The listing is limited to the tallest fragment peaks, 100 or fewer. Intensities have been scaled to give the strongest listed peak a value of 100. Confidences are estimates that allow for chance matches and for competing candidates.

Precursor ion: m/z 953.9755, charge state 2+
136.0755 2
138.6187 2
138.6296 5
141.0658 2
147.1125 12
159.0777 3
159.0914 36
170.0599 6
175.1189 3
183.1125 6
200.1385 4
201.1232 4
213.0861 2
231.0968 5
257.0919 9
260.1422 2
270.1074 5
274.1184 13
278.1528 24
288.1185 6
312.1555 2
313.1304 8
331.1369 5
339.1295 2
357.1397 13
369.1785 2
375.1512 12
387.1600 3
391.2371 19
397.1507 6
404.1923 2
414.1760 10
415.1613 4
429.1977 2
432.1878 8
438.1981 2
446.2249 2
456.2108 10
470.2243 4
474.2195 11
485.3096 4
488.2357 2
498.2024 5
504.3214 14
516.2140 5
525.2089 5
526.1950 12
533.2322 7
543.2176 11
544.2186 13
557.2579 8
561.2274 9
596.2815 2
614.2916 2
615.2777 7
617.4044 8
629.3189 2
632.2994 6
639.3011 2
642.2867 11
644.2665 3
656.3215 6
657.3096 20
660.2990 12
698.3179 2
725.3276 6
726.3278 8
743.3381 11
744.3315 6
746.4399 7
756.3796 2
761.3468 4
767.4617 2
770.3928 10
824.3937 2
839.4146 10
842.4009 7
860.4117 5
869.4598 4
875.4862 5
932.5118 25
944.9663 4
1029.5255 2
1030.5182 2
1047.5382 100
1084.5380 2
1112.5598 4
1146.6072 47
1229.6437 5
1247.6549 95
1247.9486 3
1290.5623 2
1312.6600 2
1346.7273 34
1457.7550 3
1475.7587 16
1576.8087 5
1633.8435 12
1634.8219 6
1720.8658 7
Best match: WSGTEVTVDGEELLIMK
Posterior probability: 99%
Alternatives: none in contention
Modified residues: none
Formula: C84H135N19O29S
Monoisotopic mass: 1905.9394 Da
Error: -1.5 ppm
Protein: Co-chaperonin GroES (groES, Q9Z463)
Location: 70-86
Species: Paracoccus denitrificans
Observed mass: 1905.936 Da
Residues the ladder does not order: none
Identified fragments:
* 147.1125 = y(1)
* 278.1528 = y(2)
* 391.2371 = y(3)
* 504.3214 = y(4)
* 617.4044 = y(5)
* 875.4862 = y(7)
* 932.5118 = y(8)
* 1047.5382 = y(9)
* 1146.6072 = y(10)
* 1247.6549 = y(11)
* 1346.7273 = y(12)
* 1475.7587 = y(13)
* 1576.8087 = y(14)
* 1633.8435 = y(15)
* 1720.8658 = y(16)
* 274.1184 = b(2)
* 331.1369 = b(3)
* 432.1878 = b(4)
* 561.2274 = b(5)
* 660.2990 = b(6)
* 761.3468 = b(7)
* 860.4117 = b(8)
* 260.1422 = y(2)-H2O
* 1029.5255 = y(9)-H2O
* 1030.5182 = y(9)-NH3
* 1229.6437 = y(11)-H2O
* 1457.7550 = y(13)-H2O
* 313.1304 = b(3)-H2O
* 414.1760 = b(4)-H2O
* 543.2176 = b(5)-H2O
* 642.2867 = b(6)-H2O
* 743.3381 = b(7)-H2O
* 842.4009 = b(8)-H2O
* 404.1923 = a(4)
* 533.2322 = a(5)
* 632.2994 = a(6)
* 944.9663 = parent-H2O 2+
* 141.0658 = GT-H2O internal
* 159.0777 = GT internal
* 183.1125 = VT-H2O internal
* 201.1232 = VT internal
* 213.0861 = TE-H2O internal
* 231.0968 = TE internal
* 270.1074 = GTE-H2O internal
* 288.1185 = GTE internal
* 375.1512 = SGTE internal
* 429.1977 = GEEL internal
* 159.0914 = W immonium

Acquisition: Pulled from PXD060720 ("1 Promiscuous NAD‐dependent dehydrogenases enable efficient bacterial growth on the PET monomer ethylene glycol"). Sample organism: Paracoccus denitrificans SD1. Experimental condition: material: cells. The protease here was trypsin. Fragmentation by HCD; spectra measured on Orbitrap Exploris 480.